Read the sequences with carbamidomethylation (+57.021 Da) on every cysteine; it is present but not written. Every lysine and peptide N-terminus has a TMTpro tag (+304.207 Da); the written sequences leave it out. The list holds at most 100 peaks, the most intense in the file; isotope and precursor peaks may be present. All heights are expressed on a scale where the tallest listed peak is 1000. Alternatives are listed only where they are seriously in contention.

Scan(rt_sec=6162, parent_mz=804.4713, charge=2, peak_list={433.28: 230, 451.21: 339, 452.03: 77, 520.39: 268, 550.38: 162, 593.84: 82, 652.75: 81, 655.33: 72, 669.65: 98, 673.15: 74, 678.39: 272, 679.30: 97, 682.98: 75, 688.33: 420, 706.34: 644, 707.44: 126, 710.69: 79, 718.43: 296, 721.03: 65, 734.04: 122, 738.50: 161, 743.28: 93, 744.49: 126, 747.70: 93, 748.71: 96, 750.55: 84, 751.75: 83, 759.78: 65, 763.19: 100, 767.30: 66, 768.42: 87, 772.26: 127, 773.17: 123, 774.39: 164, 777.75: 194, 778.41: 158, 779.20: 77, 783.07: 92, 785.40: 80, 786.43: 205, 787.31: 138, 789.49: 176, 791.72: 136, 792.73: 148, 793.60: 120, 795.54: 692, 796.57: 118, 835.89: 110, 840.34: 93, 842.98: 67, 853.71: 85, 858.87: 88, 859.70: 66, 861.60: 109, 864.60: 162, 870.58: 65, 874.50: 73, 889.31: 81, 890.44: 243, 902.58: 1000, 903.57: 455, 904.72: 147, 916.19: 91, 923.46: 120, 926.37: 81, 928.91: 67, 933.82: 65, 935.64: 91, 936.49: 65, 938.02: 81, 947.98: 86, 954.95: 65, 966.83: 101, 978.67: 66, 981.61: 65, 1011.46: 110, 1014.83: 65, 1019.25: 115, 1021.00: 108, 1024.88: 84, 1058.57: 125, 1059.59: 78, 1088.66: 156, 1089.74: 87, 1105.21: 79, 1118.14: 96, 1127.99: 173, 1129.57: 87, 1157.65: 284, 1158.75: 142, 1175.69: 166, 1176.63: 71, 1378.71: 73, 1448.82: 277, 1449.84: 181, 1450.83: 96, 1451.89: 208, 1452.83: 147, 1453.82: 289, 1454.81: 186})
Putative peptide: QSWPSPAVK (prob. 95%)
Modified residues: only the fixed ones; Molecular formula: C62[13C]14H120N14[15N]4O19; Precursor mass error: -3.0 ppm; Intensity explained: 44%; Protein match: Ankyrin repeat and LEM domain-containing protein 2 (ANKLE2, Q86XL3); Taxon: Homo sapiens; Precursor neutral mass: 1606.928 Da; Order taken from the database: P4-S5, P6-A7
Ions assigned:
451.21	y1
550.38	y2
718.43	y4
902.58	y6
1088.66	y7
1175.69	y8
433.28	b1
520.39	b2
706.34	b3
890.44	b5
1058.57	b7
1157.65	b8
688.33	b3-H2O
785.40	b4-H2O
786.43	b4-NH3
678.39	a3
795.54	precursor-H2O(2+)
707.44	b3 isotope
903.57	y6 isotope
1059.59	b7 isotope
1089.74	y7 isotope
1158.75	b8 isotope
1176.63	y8 isotope

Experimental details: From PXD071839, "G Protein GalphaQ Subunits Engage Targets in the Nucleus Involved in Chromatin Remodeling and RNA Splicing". Sampled organism(s): Homo sapiens. Digestion enzyme: trypsin. These are CID spectra acquired on Orbitrap Fusion. Fragment masses are of low resolution, good to about 0.5 m/z.